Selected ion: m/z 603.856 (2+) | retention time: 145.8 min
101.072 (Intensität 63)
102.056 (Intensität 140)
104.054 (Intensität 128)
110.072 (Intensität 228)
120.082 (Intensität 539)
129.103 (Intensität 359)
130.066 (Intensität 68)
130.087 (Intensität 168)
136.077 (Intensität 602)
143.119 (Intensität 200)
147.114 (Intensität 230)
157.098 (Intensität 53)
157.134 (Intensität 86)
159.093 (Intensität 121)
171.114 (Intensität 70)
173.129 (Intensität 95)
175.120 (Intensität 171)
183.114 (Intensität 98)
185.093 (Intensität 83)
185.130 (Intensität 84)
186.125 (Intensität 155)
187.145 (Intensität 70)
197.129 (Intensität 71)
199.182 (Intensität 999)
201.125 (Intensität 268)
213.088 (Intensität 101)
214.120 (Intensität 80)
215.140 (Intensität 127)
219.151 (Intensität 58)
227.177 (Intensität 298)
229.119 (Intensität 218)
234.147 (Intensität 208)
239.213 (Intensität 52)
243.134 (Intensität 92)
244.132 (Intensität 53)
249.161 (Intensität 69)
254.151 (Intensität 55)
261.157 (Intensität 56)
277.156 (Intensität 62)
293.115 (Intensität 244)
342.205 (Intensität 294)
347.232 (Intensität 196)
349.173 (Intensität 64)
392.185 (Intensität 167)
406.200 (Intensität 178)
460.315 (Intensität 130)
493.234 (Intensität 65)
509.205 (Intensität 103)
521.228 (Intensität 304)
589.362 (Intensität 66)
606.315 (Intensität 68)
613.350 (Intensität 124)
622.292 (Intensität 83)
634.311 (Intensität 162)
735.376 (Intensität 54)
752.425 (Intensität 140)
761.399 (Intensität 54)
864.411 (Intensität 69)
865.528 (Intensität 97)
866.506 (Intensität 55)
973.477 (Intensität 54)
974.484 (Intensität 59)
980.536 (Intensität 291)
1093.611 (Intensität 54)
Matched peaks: 147.114: y1 +K, 234.147: y2 +S, 347.232: y3 +L, 460.315: y4 +I, 589.362: y5 +E, 752.425: y6 +Y, 980.536: y8 +DL, 1093.611: y9 +L, 227.177: b2 +LL, 342.205: b3 +D, 129.103: y1-H2O, 130.087: y1-NH3, 199.182: a2, 392.185: int(DLY), 406.200: int(LYE), 521.228: int(DLYE), 102.056: imm E, 136.077: imm Y
Likeliest peptide: LLDLYEILSK - near certain
Calculated mass: 1205.6907 Da
Explained intensity: 49%
Cleavages seen: 9 of 9
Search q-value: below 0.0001
Protein's organism: Candida albicans
Precursor neutral mass: 1205.697 Da
Stretches of unproven order: none

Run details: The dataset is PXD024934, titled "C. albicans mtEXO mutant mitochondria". The specimen is from Candida albicans. Recorded for this sample: material: isolated mitochondria; extract: FASP trypsin digest. Enzyme: trypsin. Spectra from LTQ Orbitrap Elite, fragmentation method HCD.